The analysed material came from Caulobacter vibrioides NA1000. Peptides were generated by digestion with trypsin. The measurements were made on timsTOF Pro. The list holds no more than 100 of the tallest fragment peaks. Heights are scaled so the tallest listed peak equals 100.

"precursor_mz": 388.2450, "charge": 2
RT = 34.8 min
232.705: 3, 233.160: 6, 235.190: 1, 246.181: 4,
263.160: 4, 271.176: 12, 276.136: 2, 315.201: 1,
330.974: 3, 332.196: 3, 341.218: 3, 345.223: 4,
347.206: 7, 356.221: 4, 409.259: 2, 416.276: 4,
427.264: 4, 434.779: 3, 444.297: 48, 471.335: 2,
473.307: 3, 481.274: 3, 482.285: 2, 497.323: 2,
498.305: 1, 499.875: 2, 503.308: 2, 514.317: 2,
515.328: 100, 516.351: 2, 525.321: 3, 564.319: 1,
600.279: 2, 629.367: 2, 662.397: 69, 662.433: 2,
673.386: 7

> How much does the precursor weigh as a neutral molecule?
774.475 Da, the result of (m/z minus 1.00728) times 2.

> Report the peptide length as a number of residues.
It has 7 residues.

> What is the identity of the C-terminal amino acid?
R, that is, arginine.

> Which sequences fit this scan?
LFAGVLR (confidence 0.95)

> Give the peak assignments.
444.30 is y4+; 515.33 is y5+; 662.40 is y6+; 332.20 is b3+; 271.18 is y2-NH3+; 427.26 is y4-NH3+; 498.31 is y5-NH3+; 276.14 is int. FAG; 341.22 is int. AGVL

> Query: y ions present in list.
y4, y5 and y6.

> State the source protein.
2,5-dioxovalerate dehydrogenase (CCNA_02881, A0A0H3CBS0), residues 113 to 119.